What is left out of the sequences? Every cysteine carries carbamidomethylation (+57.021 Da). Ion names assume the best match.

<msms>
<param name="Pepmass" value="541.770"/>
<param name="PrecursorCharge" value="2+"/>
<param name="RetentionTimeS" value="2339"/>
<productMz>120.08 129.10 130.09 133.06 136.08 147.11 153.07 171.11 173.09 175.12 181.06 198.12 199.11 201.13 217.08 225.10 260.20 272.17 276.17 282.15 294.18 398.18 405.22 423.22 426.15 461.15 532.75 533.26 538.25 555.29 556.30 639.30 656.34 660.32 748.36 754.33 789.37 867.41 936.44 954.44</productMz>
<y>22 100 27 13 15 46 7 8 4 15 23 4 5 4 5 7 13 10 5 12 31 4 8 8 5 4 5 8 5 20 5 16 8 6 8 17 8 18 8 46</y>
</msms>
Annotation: 147.11 y1, 294.18 y2, 423.22 y3, 538.25 y4, 639.30 y5, 754.33 y6, 867.41 y7, 954.44 y8, 660.32 b6, 789.37 b7, 936.44 b8, 129.10 y1-H2O, 130.09 y1-NH3, 276.17 y2-H2O, 405.22 y3-H2O, 198.12 b2-H2O, 199.11 b2-NH3, 533.26 precursor-NH3^2+, 201.13 SL internal, 217.08 DT internal, 461.15 DTDE internal, 120.08 imm. F
Candidate: KSLDTDEFK (very strong)
Modifications: none; Formula: C47H75N11O18; Monoisotopic mass: 1081.5292 Da; Cleavages seen: 8 of 8; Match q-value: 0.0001; From protein: Peptidase M1 leukotriene A4 hydrolase/aminopeptidase C-terminal domain-containing protein (732953, A0A8R2DLU4); Location: 550-558; Protein's organism: Bombyx mori; Measured neutral mass: 1081.525 Da; Order not fixed by the main ion series: none

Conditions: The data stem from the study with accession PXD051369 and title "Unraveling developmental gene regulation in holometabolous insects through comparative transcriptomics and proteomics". Species: Bombyx mori. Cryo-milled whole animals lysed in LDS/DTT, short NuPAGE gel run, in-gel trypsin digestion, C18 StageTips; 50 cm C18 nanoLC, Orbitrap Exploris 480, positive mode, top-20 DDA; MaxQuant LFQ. Sample details: material: whole animal; time: egg, freshly laid (white); stage: egg. Proteins were subjected to digestion with trypsin. Instrument used: Orbitrap Exploris 480. Fragmentation used: HCD.